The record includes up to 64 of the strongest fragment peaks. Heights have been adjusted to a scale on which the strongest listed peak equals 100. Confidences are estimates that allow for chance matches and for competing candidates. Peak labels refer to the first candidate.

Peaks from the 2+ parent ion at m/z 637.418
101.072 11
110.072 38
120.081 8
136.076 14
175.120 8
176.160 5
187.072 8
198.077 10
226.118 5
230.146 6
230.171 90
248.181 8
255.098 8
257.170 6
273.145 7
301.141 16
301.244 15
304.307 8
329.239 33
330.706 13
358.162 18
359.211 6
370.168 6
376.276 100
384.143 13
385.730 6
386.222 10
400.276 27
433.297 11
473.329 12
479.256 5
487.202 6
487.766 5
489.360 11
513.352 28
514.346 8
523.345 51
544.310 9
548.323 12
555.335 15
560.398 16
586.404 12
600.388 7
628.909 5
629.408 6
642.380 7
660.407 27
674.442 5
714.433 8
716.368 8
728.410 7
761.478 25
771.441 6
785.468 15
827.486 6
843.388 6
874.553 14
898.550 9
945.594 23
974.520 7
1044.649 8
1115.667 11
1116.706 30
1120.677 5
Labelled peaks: 376.276: y1 +K[TMT6plex] | 489.360: y2 +I | 560.398: y3 +A | 674.442: y4 +N | 761.478: y5 +S | 874.553: y6 +I | 945.594: y7 +A | 329.239: b1 +[TMT6plex]-V | 400.276: b2 +A | 513.352: b3 +I | 600.388: b4 +S | 714.433: b5 +N | 785.468: b6 +A | 898.550: b7 +I | 301.244: a1 | 628.909: p-17^2 | 230.171: intact tag | 629.408: p-17^2 M+1
Rank 1: [TMT6plex]-VAISNAIK[TMT6plex]
Confidence: very high, 99%
Modified residues: a TMT 6/10/11-plex tag on the N-terminus and a TMT 6/10/11-plex tag on K8
Matched intensity: 46%
Backbone bonds with an ion: 7 of 7
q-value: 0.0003
Neutral mass: 1272.821 Da
Stretches of unproven order: none

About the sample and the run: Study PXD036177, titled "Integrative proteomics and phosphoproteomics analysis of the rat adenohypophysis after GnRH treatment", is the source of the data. In terms of species, the sample is from Rattus norvegicus. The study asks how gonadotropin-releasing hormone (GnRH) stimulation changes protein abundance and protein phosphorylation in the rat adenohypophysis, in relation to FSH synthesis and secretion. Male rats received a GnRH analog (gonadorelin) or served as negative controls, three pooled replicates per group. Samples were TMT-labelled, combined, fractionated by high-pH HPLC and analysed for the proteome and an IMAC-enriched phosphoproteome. The digesting enzyme was trypsin. Acquisition details: instrument Q Exactive HF, fragmentation HCD.